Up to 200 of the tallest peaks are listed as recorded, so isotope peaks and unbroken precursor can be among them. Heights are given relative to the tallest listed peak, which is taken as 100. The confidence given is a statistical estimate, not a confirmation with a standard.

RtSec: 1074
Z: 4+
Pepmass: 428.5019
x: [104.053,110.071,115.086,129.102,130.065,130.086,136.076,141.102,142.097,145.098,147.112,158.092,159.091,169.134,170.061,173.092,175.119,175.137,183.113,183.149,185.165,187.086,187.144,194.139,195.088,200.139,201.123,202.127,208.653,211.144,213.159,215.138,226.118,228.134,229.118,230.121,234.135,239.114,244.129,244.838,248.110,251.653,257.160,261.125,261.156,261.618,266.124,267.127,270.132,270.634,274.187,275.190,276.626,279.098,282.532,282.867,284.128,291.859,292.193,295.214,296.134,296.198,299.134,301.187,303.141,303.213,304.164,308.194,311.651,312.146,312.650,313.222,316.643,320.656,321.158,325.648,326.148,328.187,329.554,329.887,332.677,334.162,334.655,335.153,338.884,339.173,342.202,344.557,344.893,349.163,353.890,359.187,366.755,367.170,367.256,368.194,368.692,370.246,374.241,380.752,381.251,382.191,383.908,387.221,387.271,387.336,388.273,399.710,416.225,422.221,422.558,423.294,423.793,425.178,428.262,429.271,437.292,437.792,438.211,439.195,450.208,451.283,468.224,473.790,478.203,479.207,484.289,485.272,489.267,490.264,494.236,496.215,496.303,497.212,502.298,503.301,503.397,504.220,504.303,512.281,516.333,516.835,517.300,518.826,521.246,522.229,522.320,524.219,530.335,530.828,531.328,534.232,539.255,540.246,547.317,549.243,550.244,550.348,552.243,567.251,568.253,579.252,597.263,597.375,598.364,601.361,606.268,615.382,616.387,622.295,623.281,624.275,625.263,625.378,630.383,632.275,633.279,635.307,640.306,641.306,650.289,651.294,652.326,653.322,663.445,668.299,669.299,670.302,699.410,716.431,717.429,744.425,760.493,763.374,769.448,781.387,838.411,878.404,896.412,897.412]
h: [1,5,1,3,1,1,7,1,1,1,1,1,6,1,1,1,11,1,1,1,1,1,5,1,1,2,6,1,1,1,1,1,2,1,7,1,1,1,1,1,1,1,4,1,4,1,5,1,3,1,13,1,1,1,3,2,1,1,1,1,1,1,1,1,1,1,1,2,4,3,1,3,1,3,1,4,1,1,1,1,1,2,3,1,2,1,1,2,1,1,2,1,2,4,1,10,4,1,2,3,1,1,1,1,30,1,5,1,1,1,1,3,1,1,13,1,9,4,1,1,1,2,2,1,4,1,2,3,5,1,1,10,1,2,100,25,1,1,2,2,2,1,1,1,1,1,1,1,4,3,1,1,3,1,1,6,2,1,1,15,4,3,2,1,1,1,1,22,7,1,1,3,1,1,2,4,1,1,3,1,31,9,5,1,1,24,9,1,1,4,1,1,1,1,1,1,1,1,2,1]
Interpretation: HRKKPILWYDINK (strong, 90%)
Theoretical neutral mass: 1709.9729 Da; Error: +3.2 ppm; Matched intensity: 11%; Bonds covered: 8 of 12; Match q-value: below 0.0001; Protein match: beta-N-acetylhexosaminidase (Amuc_1032, B2UQX3); Precursor neutral mass: 1709.978 Da; Residues whose order the peaks leave open: H1-K4, P5-I6
Assignments:
- 110.07: imm(H)
- 129.10: y1-H2O
- 130.09: y1-NH3
- 136.08: imm(Y)
- 147.11: y1
- 159.09: imm(W)
- 244.13: y2-NH3
- 261.16: y2
- 291.86: b7+++
- 292.19: b7+++ isotope
- 353.89: b8+++
- 374.24: y3
- 380.75: b6++
- 381.25: b6++ isotope
- 437.29: b7++
- 437.79: b7++ isotope
- 484.29: b11+++
- 489.27: y4
- 530.34: b8++
- 550.35: b4
- 630.38: b5-NH3
- 635.31: y5-NH3
- 652.33: y5
- 760.49: b6
- 838.41: y6
Probably co-isolated: AGHTEATIDLVR [z=3] - y1 175.12, b3 266.12, y2 274.19, b4 367.17, y3 387.27, b5 496.22, y4 502.30, b6 567.25, y5 615.38, b7 668.30, y6 716.43, b8 781.39, b9 896.41

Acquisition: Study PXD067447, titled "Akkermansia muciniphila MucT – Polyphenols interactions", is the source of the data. Sample source (organism): Akkermansia muciniphila ATCC BAA-835. Conditions of this sample: strain: MucT (ATCC BAA-835); material: cells; medium: basal medium; treatment: vehicle control; time: 21 h. The protein sample was treated with trypsin for digestion. Peptides were fragmented with HCD and the spectra were recorded on Orbitrap Exploris 480.